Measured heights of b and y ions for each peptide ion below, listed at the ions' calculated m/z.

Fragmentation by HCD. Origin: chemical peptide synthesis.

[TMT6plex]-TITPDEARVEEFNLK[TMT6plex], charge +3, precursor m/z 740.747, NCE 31
331.218 26 b(1)
376.276 29 y(1)
444.302 22 b(2)
489.360 13 y(2)
545.350 32 b(3)
557.309 15 b(8)++
603.403 12 y(3)
606.843 2 b(9)++
632.367 2 y(8)++
667.885 100 y(9)++
671.364 16 b(10)++
732.406 90 y(10)++
735.885 14 b(11)++
750.471 17 y(4)
757.429 44 b(5)
789.920 2 y(11)++
809.420 2 b(12)++
838.446 14 y(12)++
866.441 7 b(13)++
879.514 9 y(5)
886.472 23 b(6)
888.970 12 y(13)++
922.983 5 b(14)++
945.512 11 y(14)++
957.509 2 b(7)
1008.556 5 y(6)
1107.625 5 y(7)

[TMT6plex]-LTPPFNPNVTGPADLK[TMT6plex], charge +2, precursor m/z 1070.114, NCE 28
343.254 17 b(1)
376.276 9 y(1)
444.302 54 b(2)
489.360 35 y(2)
604.387 4 y(3)
620.859 1 y(10)++
772.477 6 y(5)
785.476 6 b(5)
799.941 2 y(13)++
829.498 12 y(6)
848.467 100 y(14)++
898.991 14 y(15)++
899.519 30 b(6)
930.546 13 y(7)
996.572 1 b(7)
1029.614 3 y(8)
1110.615 2 b(8)
1143.657 1 y(9)
1209.683 6 b(9)
1240.710 22 y(10)
1310.731 4 b(10)
1354.753 4 y(11)
1367.752 2 b(11)
1598.874 2 y(13)
1650.869 6 b(14)
1695.927 13 y(14)
1796.974 2 y(15)

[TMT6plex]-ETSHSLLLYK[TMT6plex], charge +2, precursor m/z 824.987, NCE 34
359.213 98 b(1)
376.276 100 y(1)
386.195 8 b(5)++
442.737 10 b(6)++
460.260 28 b(2)
499.279 17 b(7)++
539.339 90 y(2)
547.292 44 b(3)
652.423 74 y(3)
684.351 35 b(4)
765.507 62 y(4)
771.383 40 b(5)
878.591 33 y(5)
884.468 51 b(6)
965.623 53 y(6)
997.552 65 b(7)
1102.682 22 y(7)
1110.636 54 b(8)
1189.714 19 y(8)
1273.699 26 b(9)
1290.762 25 y(9)

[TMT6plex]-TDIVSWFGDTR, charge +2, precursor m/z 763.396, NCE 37
175.119 12 y(1)
276.167 100 y(2)
331.218 5 b(1)
391.194 1 y(3)
446.245 41 b(2)
448.215 2 y(4)
559.329 20 b(3)
595.283 2 y(5)
658.397 17 b(4)
745.429 17 b(5)
781.363 2 y(6)
868.395 6 y(7)
931.509 5 b(6)
967.463 6 y(8)
1078.577 4 b(7)
1080.547 13 y(9)
1135.599 2 b(8)
1195.574 5 y(10)
1250.625 15 b(9)

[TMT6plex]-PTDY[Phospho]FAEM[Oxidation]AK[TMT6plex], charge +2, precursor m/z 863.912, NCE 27
376.276 51 y(1)
428.271 17 b(2)
447.313 26 y(2)
543.298 100 b(3)
594.348 20 y(3)
723.391 11 y(4)
786.327 22 b(4)
794.428 8 y(5)
933.396 8 b(5)
941.496 5 y(6)
1004.433 8 b(6)
1133.475 19 b(7)
1184.526 36 y(7)
1280.511 9 b(8)
1299.553 6 y(8)
1351.548 10 b(9)

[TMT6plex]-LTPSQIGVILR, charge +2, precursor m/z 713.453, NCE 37
175.119 47 y(1)
288.203 7 y(2)
343.254 79 b(1)
401.287 7 y(3)
444.302 71 b(2)
491.806 2 y(9)++
500.355 2 y(4)
541.355 1 b(3)
542.330 2 y(10)++
557.377 12 y(5)
628.387 7 b(4)
670.461 9 y(6)
756.445 40 b(5)
798.520 6 y(7)
869.529 11 b(6)
885.552 9 y(8)
926.551 36 b(7)
982.604 100 y(9)
1025.619 31 b(8)
1083.652 56 y(10)
1138.703 14 b(9)
1251.787 12 b(10)

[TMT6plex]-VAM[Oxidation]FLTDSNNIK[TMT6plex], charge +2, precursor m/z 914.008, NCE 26
329.239 65 b(1)
376.276 82 y(1)
400.276 33 b(2)
489.360 17 y(2)
547.311 20 b(3)
603.403 16 y(3)
694.380 17 b(4)
717.446 9 y(4)
749.892 2 y(11)++
804.478 100 y(5)
807.464 24 b(5)
908.511 11 b(6)
919.505 25 y(6)
1020.552 36 y(7)
1023.538 56 b(7)
1110.570 4 b(8)
1133.636 23 y(8)
1224.613 4 b(9)
1280.705 18 y(9)
1338.656 10 b(10)
1427.740 7 y(10)
1451.740 16 b(11)
1498.777 18 y(11)